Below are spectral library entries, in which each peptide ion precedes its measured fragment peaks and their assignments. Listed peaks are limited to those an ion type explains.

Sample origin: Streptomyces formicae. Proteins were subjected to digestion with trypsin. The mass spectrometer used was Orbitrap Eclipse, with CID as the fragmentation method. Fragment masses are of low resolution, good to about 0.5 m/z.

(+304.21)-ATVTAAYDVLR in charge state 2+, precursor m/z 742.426
376.24 28% <b1+>
387.33 60% <y3+>
477.28 16% <b2+>
576.33 20% <b3+>
665.30 8% <y5+>
730.30 9% <b5-H2O+>
733.50 75% <precursor-H2O++>
748.46 10% <b5+>
807.45 13% <y7+>
819.46 24% <b6+>
908.48 35% <y8+>
909.42 9% <y8+ isotope>
982.58 14% <b7+>
1007.53 23% <y9+>
1097.58 100% <b8+>
1098.55 9% <b8+ isotope>
1108.59 64% <y10+>
1109.56 12% <y10+ isotope>
1196.60 20% <b9+>
1309.68 23% <b10+>
1310.61 9% <b10+ isotope>
Probability correct: 99%

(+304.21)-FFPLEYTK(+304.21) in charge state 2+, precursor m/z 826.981
424.29 13% <a1+>
451.29 17% <y1+>
452.30 36% <b1+>
552.35 9% <y2+>
571.30 15% <a2+>
599.33 56% <b2+>
600.33 3% <b2+ isotope>
698.33 3% <y3-NH3+>
715.39 23% <y3+>
809.43 8% <b4+>
818.02 13% <precursor-H2O++>
844.41 9% <y4+>
845.57 3% <y4+ isotope>
938.57 23% <b5+>
1054.57 100% <y6+>
1055.58 13% <y6+ isotope>
1101.63 13% <b6+>
1102.52 3% <b6+ isotope>
1201.73 45% <y7+>
Probability correct: 99%